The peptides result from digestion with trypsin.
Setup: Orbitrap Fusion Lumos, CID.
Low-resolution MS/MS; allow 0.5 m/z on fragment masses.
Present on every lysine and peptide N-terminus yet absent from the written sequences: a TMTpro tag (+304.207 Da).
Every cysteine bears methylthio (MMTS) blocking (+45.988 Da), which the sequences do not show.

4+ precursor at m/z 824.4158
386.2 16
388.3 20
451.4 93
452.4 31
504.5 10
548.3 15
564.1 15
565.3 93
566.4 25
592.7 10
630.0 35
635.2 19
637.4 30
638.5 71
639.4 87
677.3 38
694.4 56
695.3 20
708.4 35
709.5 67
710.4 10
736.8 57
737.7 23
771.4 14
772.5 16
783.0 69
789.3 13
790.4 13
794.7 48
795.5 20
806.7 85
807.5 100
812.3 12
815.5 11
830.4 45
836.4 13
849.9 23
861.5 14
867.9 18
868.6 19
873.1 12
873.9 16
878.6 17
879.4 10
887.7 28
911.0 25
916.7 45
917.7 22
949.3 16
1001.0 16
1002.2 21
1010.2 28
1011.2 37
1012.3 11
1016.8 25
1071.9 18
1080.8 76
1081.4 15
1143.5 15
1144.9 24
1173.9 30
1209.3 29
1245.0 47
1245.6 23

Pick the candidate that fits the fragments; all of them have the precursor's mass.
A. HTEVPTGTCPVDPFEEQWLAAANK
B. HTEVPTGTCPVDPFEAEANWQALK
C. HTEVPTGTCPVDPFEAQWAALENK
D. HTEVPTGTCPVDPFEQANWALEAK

Answer: C
A count of matched b and y ions gives 11 for A, 15 for B, 20 for C and 11 for D.

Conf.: confident
What each peak is:
- y(1), 451.4
- y(2), 565.3
- y(3), 694.4
- y(4), 807.5
- y(5), 878.6
- y(15)(2+), 1010.2
- b(4), 771.4
- b(4)(2+), 386.2
- b(5), 868.6
- b(11)(2+), 736.8
- b(12)(2+), 794.7
- b(14)(2+), 916.7
- b(16)(2+), 1016.8
- b(17)(2+), 1080.8
- b(18)(2+), 1173.9
- b(19)(2+), 1209.3
- b(20)(2+), 1245.0
- y(2)-17, 548.3
- y(4)-17, 790.4
- y(5)-17, 861.5
- y(8)-18, 1245.6
- y(1) 13C, 452.4
- y(2) 13C, 566.4
- y(3) 13C, 695.3
- y(5) 13C, 879.4